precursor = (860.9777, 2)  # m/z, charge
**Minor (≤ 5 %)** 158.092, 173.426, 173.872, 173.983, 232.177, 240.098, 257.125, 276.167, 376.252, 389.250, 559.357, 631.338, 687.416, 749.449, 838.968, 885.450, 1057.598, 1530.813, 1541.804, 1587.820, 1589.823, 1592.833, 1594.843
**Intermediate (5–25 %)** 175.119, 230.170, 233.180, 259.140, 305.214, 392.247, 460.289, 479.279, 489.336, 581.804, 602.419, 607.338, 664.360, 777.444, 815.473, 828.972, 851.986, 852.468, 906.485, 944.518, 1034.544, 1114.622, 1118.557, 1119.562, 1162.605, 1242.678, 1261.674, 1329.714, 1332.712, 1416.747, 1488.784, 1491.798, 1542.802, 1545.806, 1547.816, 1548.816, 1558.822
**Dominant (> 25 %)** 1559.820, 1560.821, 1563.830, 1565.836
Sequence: [TMTpro]-SSQGLEQQVAITR (confident)
Chemical formula: C66[13C]7H126N20[15N]2O25; Theoretical neutral mass: 1719.9440 Da; Intensity explained: 34%; Protein's organism: Mus musculus; Observed mass: 1719.941 Da
Peak assignments: 175.119 (y1+), 276.167 (y2+), 389.250 (y3+), 460.289 (y4+), 559.357 (y5+), 687.416 (y6+), 815.473 (y7+), 944.518 (y8+), 1057.598 (y9+), 1114.622 (y10+), 1242.678 (y11+), 1329.714 (y12+), 392.247 (b1+), 479.279 (b2+), 607.338 (b3+), 664.360 (b4+), 777.444 (b5+), 906.485 (b6+), 1034.544 (b7+), 1162.605 (b8+), 1261.674 (b9+), 1332.712 (b10+), 158.092 (y1-NH3+), 259.140 (y2-NH3+), 749.449 (a5+), 852.468 (precursor-NH3++), 305.214 (whole tag)

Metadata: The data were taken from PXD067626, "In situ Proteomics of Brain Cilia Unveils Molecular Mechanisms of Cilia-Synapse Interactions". The sample was taken from Mus musculus. Sample details: extract: streptavidin-enriched biotinylated proteins; fraction: fraction 7. Peptides were produced with trypsin as the protease. Frag. method: HCD.